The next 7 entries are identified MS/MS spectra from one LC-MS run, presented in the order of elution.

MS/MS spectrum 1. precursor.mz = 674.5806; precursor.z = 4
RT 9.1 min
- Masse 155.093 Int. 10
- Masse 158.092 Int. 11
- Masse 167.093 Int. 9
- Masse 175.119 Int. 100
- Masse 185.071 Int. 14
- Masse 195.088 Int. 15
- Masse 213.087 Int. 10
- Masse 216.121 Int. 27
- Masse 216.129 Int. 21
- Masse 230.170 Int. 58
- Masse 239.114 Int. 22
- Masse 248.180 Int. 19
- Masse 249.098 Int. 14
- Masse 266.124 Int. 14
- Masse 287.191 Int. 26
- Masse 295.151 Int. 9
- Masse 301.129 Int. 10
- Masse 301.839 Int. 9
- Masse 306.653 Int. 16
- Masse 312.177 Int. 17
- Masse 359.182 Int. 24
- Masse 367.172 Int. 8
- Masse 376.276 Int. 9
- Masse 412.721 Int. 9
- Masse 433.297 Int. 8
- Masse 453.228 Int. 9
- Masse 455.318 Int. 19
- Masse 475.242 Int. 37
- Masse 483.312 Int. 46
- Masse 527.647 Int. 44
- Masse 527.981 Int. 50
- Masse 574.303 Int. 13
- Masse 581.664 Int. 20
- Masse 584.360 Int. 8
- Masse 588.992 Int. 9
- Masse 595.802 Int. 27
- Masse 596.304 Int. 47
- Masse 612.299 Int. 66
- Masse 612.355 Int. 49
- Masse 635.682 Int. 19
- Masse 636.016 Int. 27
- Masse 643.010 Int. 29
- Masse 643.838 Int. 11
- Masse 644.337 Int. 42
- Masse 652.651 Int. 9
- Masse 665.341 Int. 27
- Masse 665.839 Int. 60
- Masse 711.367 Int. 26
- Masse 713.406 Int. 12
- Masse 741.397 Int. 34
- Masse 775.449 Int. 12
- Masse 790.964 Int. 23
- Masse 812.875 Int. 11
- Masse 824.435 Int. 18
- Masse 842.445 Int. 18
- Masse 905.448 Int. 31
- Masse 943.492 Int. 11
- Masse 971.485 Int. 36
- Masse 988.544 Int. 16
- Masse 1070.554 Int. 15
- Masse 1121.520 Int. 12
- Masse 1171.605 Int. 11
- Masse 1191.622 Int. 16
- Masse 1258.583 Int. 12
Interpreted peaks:
y1-NH3: 158.092
int GH-CO: 167.093
y1: 175.119
int GH: 195.088
whole tag: 230.170
int TH: 239.114
int HQ: 266.124
b1: 287.191
y2-NH3: 295.151
int HY: 301.129
y4²⁺: 306.653
y2: 312.177
int THQ: 367.172
y7²⁺: 453.228
a3: 455.318
y3: 475.242
b3: 483.312
a4: 584.360
y4: 612.299
b4: 612.355
y5: 711.367
a5: 713.406
b5: 741.397
y13²⁺: 812.875
b6-H2O: 824.435
b6: 842.445
y7: 905.448
a7: 943.492
b7: 971.485
b8: 1070.554
y9: 1121.520
b9: 1171.605
y10: 1258.583
Best match: (+229.16)-GPVEETEVTHQHTDGHVHYHR with an M+1 precursor
How sure: firm
Molecular formula: C113[13C]4H173N36[15N]O37
Bond coverage: 16 of 20
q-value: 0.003
Protein match: Hemocyanin type 2 (A0A7R6MNQ8)
Measured neutral mass: 2694.293 Da (M+1 peak)
Order taken from the database: P2-V3, H10-Q11, T13-D14, G15-H16

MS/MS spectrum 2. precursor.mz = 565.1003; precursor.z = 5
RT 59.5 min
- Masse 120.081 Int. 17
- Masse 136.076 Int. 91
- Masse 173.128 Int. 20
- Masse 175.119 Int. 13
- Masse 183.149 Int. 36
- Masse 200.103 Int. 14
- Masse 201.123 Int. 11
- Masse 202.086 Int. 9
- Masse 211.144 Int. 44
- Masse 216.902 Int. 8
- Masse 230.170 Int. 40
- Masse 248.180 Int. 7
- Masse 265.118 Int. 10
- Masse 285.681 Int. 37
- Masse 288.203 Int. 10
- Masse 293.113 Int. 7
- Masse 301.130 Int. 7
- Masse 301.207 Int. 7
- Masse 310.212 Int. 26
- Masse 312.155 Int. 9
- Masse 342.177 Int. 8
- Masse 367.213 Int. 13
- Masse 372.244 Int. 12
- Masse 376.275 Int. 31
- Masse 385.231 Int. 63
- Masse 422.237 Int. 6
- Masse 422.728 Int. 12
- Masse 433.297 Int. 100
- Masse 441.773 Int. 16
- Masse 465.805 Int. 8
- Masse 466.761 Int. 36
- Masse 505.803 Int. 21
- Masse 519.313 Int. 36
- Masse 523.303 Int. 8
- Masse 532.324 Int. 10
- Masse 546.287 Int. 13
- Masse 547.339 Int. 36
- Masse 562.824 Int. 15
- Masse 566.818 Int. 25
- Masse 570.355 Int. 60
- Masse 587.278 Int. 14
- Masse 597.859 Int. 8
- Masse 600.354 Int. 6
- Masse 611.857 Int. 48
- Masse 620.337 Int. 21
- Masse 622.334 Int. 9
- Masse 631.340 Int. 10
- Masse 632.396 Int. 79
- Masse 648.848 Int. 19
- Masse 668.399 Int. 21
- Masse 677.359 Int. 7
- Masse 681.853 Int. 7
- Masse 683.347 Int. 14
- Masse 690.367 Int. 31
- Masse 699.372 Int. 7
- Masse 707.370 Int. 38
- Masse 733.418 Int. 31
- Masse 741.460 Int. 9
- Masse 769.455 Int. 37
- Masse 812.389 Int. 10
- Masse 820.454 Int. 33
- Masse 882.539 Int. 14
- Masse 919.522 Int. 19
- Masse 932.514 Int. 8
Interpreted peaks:
imm. F: 120.081
imm. Y: 136.076
int SI-CO: 173.128
int AQ: 200.103
int SI: 201.123
whole tag: 230.170
int TY: 265.118
y3²⁺: 285.681
int YE: 293.113
int YH: 301.130
b1: 301.207
y4²⁺: 367.213
b2: 372.244
y1: 376.275
b5²⁺: 385.231
y5-NH3²⁺: 422.728
y2: 433.297
b6²⁺: 441.773
y6²⁺: 466.761
b7²⁺: 505.803
b3: 519.313
y7²⁺: 523.303
b8²⁺: 562.824
y8²⁺: 566.818
y3: 570.355
b9²⁺: 620.337
y9-H2O²⁺: 622.334
y9²⁺: 631.340
b4: 632.396
b10²⁺: 648.848
b11-H2O²⁺: 690.367
b11²⁺: 699.372
y4: 733.418
a5: 741.460
b5: 769.455
b6: 882.539
y6: 932.514
Best match: (+229.16)-AAFLHIQNDGTYESIAQYHGK(+229.16)
How sure: firm
Molecular formula: C122[13C]8H195N31[15N]2O37
Bond coverage: 19 of 20
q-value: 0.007
Protein match: Hemocyanin type 1 (A0A7R6RYX0)
Measured neutral mass: 2820.465 Da
Order taken from the database: A16-Q17

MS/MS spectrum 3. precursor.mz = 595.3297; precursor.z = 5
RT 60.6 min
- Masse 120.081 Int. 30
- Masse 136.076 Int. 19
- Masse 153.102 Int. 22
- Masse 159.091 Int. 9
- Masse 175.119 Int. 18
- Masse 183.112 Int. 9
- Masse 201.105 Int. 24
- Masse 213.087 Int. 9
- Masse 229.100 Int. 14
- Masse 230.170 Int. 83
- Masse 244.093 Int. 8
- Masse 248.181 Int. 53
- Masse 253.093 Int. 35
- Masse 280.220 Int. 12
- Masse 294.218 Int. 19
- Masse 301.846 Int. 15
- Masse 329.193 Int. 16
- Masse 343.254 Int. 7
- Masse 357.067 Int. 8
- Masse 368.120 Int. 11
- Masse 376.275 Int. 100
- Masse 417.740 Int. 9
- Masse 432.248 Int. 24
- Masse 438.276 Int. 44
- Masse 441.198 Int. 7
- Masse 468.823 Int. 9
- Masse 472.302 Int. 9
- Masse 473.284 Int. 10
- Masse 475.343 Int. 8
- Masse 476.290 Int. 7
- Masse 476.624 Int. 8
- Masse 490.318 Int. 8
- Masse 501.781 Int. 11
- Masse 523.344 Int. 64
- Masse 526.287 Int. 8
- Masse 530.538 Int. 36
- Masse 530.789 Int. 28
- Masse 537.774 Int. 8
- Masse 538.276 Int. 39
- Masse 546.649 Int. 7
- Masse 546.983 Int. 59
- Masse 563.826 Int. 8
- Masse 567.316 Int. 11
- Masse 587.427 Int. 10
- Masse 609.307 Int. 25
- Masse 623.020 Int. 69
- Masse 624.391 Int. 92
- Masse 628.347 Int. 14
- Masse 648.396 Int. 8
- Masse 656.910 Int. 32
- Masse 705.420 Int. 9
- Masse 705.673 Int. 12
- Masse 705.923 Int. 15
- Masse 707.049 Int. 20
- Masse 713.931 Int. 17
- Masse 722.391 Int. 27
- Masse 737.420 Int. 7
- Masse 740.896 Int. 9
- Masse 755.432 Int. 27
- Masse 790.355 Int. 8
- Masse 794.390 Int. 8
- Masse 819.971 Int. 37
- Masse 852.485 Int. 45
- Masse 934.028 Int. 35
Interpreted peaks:
imm. F: 120.081
int PM-CO: 201.105
int PD: 213.087
int PM: 229.100
whole tag: 230.170
int N(+0.98)H: 253.093
b1²⁺: 294.218
int N(+0.98)HD: 368.120
y1: 376.275
y5-H2O²⁺: 417.740
b7³⁺: 438.276
int PDLN(+0.98): 441.198
b4-NH3²⁺: 468.823
b8³⁺: 476.290
b8³⁺ iso1: 476.624
y2: 523.344
b10³⁺: 546.983
b1: 587.427
b12³⁺: 623.020
y3: 624.391
b7-NH3²⁺: 648.396
b7²⁺: 656.910
b8-NH3²⁺: 705.420
b8-NH3²⁺ iso1: 705.923
b14³⁺: 707.049
b8²⁺: 713.931
y4-H2O: 737.420
y4: 755.432
b10²⁺: 819.971
y5: 852.485
b12²⁺: 934.028
Best match: (+229.16)-K(+229.16)PLRPFDNPDLN(+0.98)HDPMTFK(+229.16) with an M+2 precursor
How sure: good
Molecular formula: C127[13C]12H215N30[15N]3O36S
Bond coverage: 10 of 18
Protein match: Hemocyanin type 2 (A0A7R6MNQ8)
Measured neutral mass: 2971.612 Da (M+2 peak)
Order taken from the database: P2-D7, P9-D10, L11-N12, H13-D14

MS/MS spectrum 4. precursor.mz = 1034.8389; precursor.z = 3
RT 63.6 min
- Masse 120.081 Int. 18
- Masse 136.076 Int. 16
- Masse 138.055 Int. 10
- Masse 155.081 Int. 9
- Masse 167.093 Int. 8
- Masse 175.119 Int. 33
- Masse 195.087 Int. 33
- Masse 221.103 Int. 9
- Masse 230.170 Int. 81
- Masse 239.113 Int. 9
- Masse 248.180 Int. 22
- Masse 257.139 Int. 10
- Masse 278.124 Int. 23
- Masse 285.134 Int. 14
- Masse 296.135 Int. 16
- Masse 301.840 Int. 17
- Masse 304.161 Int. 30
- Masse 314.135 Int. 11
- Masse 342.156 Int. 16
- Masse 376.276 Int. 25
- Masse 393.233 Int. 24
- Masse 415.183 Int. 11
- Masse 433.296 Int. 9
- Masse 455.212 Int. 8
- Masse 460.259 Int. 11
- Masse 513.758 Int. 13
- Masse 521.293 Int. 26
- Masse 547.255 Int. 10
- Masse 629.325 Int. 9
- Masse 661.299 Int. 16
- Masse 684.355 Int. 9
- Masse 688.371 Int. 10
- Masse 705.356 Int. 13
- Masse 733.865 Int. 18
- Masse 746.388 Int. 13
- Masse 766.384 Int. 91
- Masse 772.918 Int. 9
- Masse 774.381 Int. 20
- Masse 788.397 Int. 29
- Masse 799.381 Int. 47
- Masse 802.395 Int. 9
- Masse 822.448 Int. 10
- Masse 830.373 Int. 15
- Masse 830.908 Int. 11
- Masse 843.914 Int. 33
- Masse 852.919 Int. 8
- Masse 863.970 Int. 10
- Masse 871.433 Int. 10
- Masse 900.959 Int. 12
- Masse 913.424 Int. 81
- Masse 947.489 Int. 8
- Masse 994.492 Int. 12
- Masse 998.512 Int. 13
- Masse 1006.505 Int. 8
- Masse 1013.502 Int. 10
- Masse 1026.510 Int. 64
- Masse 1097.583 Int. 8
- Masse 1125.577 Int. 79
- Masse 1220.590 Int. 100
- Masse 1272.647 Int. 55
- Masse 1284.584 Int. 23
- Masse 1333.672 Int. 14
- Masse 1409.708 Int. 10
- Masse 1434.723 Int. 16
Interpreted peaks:
imm. F: 120.081
imm. Y: 136.076
int HG-CO: 167.093
y1: 175.119
int HG: 195.087
int HT-H2O: 221.103
whole tag: 230.170
int HT: 239.113
int FH-CO: 257.139
int GHT-H2O: 278.124
int FH: 285.134
int GHT: 296.135
y2: 304.161
int FHG: 342.156
b1: 393.233
int PELD: 455.212
b2: 521.293
y5-CH4SO: 629.325
b3: 684.355
b9²⁺: 705.356
b10²⁺: 733.865
y6-CH4SO: 766.384
b4: 799.381
b11²⁺: 802.395
b12-H2O²⁺: 843.914
b12²⁺: 852.919
b5: 913.424
y8-CH4SO: 994.492
a6: 998.512
b15-H2O²⁺: 1013.502
b6: 1026.510
a7: 1097.583
b7: 1125.577
y10-CH4SO: 1220.590
b8: 1272.647
y10: 1284.584
y11-CH4SO: 1333.672
b9: 1409.708
y12-CH4SO: 1434.723
Best match: (+229.16)-YQYDNLVFHGHTIPELDHM(+15.99)LEER with an M+1 precursor
How sure: good
Molecular formula: C136[13C]4H206N35[15N]O42S
Bond coverage: 15 of 22
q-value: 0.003
Protein match: Hemocyanin type 1 (A0A7R6RYX0)
Measured neutral mass: 3101.495 Da (M+1 peak)
Order taken from the database: P14-E21

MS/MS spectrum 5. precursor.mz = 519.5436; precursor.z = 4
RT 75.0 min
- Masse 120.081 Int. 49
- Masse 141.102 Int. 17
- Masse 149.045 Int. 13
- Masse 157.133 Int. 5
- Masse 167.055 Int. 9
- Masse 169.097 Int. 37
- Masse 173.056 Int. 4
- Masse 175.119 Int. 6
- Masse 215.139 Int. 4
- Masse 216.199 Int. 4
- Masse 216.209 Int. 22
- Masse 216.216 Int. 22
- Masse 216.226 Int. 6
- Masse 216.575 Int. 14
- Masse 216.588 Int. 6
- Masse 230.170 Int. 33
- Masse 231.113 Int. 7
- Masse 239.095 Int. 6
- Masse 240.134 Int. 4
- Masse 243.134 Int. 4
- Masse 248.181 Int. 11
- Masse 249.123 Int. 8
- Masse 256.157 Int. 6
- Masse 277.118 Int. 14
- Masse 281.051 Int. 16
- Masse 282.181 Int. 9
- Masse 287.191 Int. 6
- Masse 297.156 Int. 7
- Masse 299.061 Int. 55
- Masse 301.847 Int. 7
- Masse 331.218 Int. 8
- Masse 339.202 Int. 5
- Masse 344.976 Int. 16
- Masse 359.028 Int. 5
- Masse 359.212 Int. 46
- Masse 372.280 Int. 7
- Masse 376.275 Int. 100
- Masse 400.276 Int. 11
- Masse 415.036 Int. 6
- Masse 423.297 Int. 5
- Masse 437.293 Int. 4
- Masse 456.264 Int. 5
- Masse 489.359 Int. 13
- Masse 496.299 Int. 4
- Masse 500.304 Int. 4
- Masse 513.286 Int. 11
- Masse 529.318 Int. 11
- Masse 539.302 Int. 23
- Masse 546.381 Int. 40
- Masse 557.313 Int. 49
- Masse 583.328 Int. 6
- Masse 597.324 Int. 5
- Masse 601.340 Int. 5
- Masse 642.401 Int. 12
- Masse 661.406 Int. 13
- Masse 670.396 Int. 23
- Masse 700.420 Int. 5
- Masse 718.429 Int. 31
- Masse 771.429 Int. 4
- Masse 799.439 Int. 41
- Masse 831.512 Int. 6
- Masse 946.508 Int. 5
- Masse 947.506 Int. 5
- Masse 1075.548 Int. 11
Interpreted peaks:
imm. F: 120.081
int PA-CO: 141.102
int PA: 169.097
int GD: 173.056
int TI: 215.139
whole tag: 230.170
int IE: 243.134
int EF-CO: 249.123
int EF: 277.118
int PAL: 282.181
a1: 331.218
int PALG: 339.202
b1: 359.212
y1: 376.275
b2: 456.264
y2: 489.359
y8²⁺: 500.304
a3: 529.318
b3-H2O: 539.302
y3: 546.381
b3: 557.313
a4: 642.401
y4: 661.406
b4: 670.396
y5-H2O: 700.420
y5: 718.429
b5: 799.439
y6: 831.512
b6: 946.508
b6 iso1: 947.506
b7: 1075.548
Best match: (+229.16)-EPTIEFEPALGDGLK(+229.16) with an M+1 precursor
How sure: firm
Molecular formula: C89[13C]8H154N18[15N]2O29
Bond coverage: 13 of 14
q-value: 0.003
Protein match: Hemocyanin type 1 (A0A7R6RYX0)
Measured neutral mass: 2074.145 Da (M+1 peak)
Order taken from the database: P8-A9

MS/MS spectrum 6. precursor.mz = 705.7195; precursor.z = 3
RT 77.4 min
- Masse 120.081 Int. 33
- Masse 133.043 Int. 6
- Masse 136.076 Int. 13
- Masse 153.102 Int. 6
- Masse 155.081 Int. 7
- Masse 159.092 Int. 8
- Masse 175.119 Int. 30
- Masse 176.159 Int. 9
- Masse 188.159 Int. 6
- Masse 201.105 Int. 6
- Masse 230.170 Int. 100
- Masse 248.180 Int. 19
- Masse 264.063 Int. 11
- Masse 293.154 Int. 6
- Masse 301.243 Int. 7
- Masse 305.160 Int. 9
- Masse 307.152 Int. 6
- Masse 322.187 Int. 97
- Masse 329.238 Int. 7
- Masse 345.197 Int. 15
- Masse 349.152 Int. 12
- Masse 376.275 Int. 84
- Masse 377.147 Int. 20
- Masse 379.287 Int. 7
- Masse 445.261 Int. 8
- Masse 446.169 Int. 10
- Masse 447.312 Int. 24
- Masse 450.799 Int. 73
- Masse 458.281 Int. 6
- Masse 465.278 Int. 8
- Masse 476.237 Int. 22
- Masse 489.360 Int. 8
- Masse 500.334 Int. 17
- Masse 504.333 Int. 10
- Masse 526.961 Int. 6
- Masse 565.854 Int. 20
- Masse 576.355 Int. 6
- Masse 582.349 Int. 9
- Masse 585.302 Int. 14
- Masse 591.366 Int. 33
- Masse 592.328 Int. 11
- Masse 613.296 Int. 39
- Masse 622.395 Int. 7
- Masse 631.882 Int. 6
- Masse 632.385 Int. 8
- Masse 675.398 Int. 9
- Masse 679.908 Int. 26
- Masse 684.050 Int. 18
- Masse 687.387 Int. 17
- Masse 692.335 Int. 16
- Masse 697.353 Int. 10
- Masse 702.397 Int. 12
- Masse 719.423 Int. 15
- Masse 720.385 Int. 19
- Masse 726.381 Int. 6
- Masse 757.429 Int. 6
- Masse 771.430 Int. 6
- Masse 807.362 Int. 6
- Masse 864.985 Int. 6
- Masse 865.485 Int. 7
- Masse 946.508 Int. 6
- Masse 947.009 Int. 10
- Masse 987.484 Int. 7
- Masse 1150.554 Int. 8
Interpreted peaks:
imm. F: 120.081
y1: 175.119
whole tag: 230.170
a1: 301.243
y2-NH3: 305.160
y2: 322.187
b1: 329.238
b4²⁺: 450.799
b5²⁺: 500.334
b6²⁺: 565.854
b7²⁺: 622.395
b8²⁺: 679.908
parent-CH4SO³⁺: 684.050
y6-CH4SO: 692.335
y7-CH4SO: 807.362
y10-CH4SO: 1150.554
Best match: (+229.16)-VK(+229.16)VDVMLDTAM(+15.99)DFR with an M+1 precursor
How sure: firm
Molecular formula: C87[13C]8H158N20[15N]2O27S2
Bond coverage: 8 of 13
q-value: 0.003
Protein match: glutathione transferase (B3VDE4)
Measured neutral mass: 2114.137 Da (M+1 peak)
Order taken from the database: K2-D4, T9-D12

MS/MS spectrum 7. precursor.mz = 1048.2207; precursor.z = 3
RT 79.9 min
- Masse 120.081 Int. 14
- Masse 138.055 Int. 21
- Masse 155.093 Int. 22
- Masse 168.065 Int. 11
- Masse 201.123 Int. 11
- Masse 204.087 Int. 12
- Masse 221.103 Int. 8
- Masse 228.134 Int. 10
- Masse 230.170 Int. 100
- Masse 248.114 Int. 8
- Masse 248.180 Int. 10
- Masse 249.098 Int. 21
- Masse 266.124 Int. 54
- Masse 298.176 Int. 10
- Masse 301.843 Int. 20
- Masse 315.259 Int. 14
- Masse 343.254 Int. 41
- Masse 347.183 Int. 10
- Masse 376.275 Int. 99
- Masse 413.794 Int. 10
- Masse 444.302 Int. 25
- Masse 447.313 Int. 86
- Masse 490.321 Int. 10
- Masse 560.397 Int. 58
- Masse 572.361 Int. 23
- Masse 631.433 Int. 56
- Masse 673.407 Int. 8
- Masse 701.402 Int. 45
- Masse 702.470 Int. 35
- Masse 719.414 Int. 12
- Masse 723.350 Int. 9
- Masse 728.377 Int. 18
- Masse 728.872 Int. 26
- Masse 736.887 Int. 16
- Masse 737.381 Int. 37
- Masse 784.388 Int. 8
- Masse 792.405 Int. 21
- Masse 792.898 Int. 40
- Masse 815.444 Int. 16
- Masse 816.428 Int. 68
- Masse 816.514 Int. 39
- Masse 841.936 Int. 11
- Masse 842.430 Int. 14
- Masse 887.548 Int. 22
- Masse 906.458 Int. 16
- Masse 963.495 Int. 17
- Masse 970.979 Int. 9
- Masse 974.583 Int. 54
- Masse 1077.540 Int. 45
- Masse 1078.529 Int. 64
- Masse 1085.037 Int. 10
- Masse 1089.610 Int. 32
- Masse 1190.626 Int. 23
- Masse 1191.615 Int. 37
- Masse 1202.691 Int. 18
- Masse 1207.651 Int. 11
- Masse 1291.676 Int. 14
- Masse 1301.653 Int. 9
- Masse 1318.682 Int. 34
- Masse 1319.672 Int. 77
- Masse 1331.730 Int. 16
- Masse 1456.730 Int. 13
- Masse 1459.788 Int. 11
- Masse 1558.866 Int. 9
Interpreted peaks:
imm. F: 120.081
int QV: 228.134
whole tag: 230.170
int QH: 266.124
a1: 315.259
b1: 343.254
y1: 376.275
b2: 444.302
y2: 447.313
y3: 560.397
b3: 572.361
y4: 631.433
a4: 673.407
b4: 701.402
y5: 702.470
b10²⁺: 728.872
b11-NH3²⁺: 784.388
b11²⁺: 792.898
b5: 816.428
y6: 816.514
b12²⁺: 842.430
y7: 887.548
b13²⁺: 906.458
b6: 963.495
b14²⁺: 970.979
y8: 974.583
b7: 1078.529
b16²⁺: 1085.037
y9: 1089.610
b8: 1191.615
y10: 1202.691
a9: 1291.676
b9-H2O: 1301.653
b9: 1319.672
y11: 1331.730
b10: 1456.730
y12: 1459.788
y13: 1558.866
Best match: (+229.16)-LTQEN(+0.98)FDLQHQVQELDSANAALAK(+229.16)
How sure: firm
Molecular formula: C131[13C]8H222N34[15N]2O46
Bond coverage: 23 of 23
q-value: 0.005
Protein match: Paramyosin (A0A286QYA2)
Measured neutral mass: 3141.640 Da
Order taken from the database: none

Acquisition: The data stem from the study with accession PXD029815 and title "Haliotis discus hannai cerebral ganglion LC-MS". organism=Haliotis discus hannai. The sample: run type: fraction series; material: cerebral ganglion; time of day: 00:00 (group D) and 12:00 (group L) mixed in TMT set. Proteins were cut into peptides with trypsin. Peptides were fragmented with HCD and the spectra were recorded on LTQ FT.